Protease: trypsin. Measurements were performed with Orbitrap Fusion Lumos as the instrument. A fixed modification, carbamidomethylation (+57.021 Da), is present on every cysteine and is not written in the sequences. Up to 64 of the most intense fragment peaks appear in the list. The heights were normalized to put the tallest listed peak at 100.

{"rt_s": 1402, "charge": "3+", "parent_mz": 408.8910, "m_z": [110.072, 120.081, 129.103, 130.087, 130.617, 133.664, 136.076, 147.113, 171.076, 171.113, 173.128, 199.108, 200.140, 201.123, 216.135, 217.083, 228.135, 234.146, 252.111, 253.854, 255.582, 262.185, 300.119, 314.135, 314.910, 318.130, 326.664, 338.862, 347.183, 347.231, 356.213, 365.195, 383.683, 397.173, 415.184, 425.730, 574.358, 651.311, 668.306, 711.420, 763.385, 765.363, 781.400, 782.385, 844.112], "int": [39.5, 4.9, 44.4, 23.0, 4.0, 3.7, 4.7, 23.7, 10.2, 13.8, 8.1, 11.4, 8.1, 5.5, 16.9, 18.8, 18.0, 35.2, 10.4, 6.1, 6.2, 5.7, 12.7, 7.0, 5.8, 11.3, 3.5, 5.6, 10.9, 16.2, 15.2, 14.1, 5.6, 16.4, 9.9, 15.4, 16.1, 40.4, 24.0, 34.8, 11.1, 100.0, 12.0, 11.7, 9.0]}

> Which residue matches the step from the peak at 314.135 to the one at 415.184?
The match is threonine (T): gap 101.049, residue mass 101.048.

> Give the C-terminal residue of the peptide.
Lysine, K.

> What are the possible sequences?
1. PTDTVHNILSK (confidence 99%)

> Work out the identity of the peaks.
{"y1": 147.11, "y2": 234.15, "y3": 347.23, "y5": 574.36, "y6": 711.42, "y6^2": 356.21, "b2": 199.11, "b3": 314.14, "b4": 415.18, "b6": 651.31, "b7": 765.36, "y1-H2O": 129.10, "y1-NH3": 130.09, "y2-H2O": 216.14, "b4-H2O": 397.17, "a2": 171.11, "internal-TV-CO": 173.13, "internal-NI-CO": 200.14, "internal-TV": 201.12, "internal-TD": 217.08, "internal-NI": 228.14, "internal-HN": 252.11, "internal-TDT-H2O": 300.12, "internal-TDT": 318.13, "internal-HNI": 365.20, "Imm-H": 110.07}

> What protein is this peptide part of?
Small ribosomal subunit protein bS16 (rpsP, P66439), residues 67 to 77.

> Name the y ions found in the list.
y1, y2, y3, y5 and y6.

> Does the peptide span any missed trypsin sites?
None present.

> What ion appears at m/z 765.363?
That peak, m/z 765.363, is b7: the first 7 residues (PTDTVHN), charge 1+.